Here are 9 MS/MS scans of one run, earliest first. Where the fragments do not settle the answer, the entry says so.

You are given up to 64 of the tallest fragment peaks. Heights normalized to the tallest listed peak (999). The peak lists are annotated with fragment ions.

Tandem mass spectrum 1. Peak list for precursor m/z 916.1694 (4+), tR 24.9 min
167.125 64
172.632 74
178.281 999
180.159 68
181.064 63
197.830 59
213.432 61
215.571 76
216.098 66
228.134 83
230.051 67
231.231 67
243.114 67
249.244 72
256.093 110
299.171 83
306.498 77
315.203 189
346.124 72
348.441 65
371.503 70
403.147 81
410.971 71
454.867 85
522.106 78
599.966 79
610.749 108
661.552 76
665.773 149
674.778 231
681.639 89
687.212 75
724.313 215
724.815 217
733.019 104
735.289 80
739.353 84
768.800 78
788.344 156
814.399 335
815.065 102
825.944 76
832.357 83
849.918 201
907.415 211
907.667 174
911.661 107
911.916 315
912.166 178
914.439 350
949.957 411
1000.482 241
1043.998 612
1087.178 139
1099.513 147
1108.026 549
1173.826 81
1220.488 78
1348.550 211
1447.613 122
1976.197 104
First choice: not identified

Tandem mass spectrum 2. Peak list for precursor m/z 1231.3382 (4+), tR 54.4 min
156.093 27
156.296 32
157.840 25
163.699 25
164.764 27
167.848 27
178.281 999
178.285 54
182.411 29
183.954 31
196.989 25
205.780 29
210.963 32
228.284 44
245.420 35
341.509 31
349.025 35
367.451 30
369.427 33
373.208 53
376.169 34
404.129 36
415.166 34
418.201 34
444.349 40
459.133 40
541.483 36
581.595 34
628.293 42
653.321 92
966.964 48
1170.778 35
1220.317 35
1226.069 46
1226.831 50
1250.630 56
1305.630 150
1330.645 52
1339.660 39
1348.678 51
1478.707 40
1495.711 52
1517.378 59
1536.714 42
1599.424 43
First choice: not identified

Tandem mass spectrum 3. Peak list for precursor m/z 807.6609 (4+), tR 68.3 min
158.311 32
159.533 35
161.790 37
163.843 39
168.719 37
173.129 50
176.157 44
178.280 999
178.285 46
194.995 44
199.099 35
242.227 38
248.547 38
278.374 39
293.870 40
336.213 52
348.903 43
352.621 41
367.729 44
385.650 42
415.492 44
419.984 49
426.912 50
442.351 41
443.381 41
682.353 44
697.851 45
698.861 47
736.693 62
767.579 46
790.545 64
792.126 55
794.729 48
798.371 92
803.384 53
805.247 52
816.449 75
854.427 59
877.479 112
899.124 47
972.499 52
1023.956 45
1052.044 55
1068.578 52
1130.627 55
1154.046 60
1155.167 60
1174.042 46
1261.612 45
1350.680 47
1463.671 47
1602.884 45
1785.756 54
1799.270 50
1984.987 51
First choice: no peptide assigned

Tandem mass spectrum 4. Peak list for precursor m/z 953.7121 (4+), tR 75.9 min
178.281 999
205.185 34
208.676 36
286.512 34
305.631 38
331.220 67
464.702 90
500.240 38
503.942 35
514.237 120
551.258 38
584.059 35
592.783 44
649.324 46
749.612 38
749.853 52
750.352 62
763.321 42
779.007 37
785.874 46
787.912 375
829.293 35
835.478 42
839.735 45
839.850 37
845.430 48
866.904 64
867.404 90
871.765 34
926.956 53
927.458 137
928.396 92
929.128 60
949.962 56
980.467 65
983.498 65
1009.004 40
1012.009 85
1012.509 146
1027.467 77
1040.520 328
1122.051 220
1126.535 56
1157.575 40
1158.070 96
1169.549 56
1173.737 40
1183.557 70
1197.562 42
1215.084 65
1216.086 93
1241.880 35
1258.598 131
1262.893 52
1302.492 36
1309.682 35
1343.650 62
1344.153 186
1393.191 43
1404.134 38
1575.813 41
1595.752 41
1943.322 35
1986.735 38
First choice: no peptide assigned

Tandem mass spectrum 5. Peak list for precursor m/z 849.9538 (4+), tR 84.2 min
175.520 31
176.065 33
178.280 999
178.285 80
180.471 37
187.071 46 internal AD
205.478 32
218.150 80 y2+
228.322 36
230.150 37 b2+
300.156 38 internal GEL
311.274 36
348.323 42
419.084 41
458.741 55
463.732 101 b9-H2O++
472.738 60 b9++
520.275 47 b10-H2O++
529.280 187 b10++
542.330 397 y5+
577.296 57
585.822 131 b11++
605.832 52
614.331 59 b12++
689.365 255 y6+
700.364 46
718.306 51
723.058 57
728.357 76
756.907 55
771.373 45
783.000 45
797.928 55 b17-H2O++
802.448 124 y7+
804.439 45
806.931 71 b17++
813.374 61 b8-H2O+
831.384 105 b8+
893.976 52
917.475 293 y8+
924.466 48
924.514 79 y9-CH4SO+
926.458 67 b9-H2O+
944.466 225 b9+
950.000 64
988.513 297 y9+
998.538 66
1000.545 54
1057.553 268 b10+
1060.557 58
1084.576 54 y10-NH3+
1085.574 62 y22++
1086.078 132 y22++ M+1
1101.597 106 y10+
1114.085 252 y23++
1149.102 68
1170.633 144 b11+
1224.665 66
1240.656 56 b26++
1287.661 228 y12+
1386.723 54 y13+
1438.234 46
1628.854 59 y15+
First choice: TKNEADATILIGGGGLTGVELVGELADIM[+15.9949]PNLAK
Chance of being right: 99%

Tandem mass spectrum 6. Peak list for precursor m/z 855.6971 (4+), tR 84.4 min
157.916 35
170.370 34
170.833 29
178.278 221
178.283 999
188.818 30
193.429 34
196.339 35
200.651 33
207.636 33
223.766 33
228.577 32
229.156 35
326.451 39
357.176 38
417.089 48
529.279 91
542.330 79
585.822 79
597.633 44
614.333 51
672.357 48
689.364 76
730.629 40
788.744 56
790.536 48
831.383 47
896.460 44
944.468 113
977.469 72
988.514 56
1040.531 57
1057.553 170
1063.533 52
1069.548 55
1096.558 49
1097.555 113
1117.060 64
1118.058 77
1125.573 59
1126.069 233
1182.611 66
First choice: unidentified

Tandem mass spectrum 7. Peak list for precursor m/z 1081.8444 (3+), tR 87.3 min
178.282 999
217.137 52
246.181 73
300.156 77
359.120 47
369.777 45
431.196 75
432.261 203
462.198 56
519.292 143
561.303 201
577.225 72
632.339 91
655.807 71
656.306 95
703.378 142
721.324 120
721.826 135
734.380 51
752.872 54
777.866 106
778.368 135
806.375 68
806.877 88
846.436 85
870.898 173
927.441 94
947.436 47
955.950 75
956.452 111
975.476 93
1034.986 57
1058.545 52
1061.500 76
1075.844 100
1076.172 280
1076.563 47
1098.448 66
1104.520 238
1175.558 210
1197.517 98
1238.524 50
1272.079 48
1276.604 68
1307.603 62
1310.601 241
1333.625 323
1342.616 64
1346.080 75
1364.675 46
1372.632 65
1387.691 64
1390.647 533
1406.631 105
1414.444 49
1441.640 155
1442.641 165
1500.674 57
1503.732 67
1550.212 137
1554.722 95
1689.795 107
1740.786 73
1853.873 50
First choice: unassigned

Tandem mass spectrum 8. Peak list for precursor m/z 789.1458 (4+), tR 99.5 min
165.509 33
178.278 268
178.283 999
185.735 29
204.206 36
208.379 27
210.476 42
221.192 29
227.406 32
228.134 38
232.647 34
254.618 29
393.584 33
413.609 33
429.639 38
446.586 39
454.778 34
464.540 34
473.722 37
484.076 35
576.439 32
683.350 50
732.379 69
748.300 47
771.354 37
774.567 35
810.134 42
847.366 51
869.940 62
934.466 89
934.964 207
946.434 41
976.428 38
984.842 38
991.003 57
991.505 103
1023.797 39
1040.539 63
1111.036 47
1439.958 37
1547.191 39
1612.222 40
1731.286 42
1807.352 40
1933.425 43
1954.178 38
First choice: unidentified

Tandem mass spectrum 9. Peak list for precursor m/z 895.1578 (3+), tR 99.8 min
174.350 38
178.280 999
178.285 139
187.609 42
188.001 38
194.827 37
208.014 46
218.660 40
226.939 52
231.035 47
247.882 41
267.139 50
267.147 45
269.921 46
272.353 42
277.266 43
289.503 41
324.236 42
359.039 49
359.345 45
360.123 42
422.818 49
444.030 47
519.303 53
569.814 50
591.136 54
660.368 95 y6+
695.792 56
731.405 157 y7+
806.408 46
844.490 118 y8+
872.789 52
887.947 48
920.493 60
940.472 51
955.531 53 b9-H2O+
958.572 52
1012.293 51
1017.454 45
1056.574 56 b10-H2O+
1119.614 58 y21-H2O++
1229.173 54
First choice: VQSILSMLTTTSTSYLLLASLDVAR
Chance of being right: 60%
Lower-ranked matches: anything else (40%)

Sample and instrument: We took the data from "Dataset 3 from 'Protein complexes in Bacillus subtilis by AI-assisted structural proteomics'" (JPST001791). The sample analysed here came from Bacillus subtilis subsp. subtilis str. 168. In-cell crosslinking mass spectrometry with the cleavable crosslinker DSSO was used to map protein-protein interactions in Bacillus subtilis. For this dataset the soluble proteome of crosslinked cells was separated by protein size exclusion chromatography into pools, each digested, with crosslinked peptides enriched and fractionated by cation exchange and peptide size exclusion chromatography before LC-MS; results were used to validate AlphaFold-Multimer models. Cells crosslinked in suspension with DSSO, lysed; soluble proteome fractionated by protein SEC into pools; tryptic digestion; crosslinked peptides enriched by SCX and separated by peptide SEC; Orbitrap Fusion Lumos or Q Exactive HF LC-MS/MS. Sample conditions: strain: 168; material: cells, soluble proteome; treatment: in-cell crosslinking with DSSO; extract: crosslinked peptides enriched by cation exchange and size exclusion chromatography. Protease used: trypsin. Recorded on Orbitrap Fusion Lumos.